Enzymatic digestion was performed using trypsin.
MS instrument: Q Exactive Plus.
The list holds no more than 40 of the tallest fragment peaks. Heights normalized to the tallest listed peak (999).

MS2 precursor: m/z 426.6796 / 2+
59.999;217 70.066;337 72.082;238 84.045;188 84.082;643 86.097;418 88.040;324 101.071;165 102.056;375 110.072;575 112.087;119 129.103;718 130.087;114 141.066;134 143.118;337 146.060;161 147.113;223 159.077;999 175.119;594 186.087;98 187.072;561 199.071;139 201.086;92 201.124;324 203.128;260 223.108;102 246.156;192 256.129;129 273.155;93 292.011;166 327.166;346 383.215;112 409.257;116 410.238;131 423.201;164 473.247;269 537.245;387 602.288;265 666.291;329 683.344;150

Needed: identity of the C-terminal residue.
Arginine [R].

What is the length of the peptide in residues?
7 residues long.

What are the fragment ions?
159.077 (a2), 175.119 (y1), 187.072 (b2), 537.245 (y4), 102.056 (E immonium), 666.291 (y5), 88.040 (a1), 473.247 (y4-CH4SO), 602.288 (y5-CH4SO), 84.045 (E-H2O immonium), 423.201 (y3), 112.087 (R-NH3 immonium)

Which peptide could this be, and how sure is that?
DAENTM(ox)R (95%)

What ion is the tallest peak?
The ion a2 gives the peak at m/z 159.077; it corresponds to the first 2 residues (DA), charge 1+, minus CO.

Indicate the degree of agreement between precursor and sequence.
The expected m/z is 426.6794, making the error +0.4 ppm.

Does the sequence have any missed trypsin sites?
There are none.

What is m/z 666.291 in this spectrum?
m/z 666.291 is assigned as y5, that is, the last 5 residues (ENTMR), charge 1+.